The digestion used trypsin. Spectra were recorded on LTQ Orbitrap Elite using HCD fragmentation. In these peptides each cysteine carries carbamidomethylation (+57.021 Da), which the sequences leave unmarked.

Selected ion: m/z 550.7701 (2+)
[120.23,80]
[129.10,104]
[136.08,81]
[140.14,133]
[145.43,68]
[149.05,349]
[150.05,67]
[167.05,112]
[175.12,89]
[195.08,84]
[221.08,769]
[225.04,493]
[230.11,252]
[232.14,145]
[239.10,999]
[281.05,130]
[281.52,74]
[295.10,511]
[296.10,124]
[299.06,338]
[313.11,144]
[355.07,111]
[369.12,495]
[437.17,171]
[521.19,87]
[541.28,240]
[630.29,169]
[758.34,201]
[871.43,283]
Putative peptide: TQLGAPDAN[+0.9840]GR
Reliability: 95%
Next best: none in contention
Formula: C44H73N15O18
Error: -0.1 ppm
Share of listed intensity explained: 16%
Bonds covered: 5 of 10
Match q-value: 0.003
Neutral mass: 1099.526 Da
Peak annotations: 175.12 y1, 230.11 b2, 232.14 y2, 630.29 y6, 758.34 y8, 871.43 y9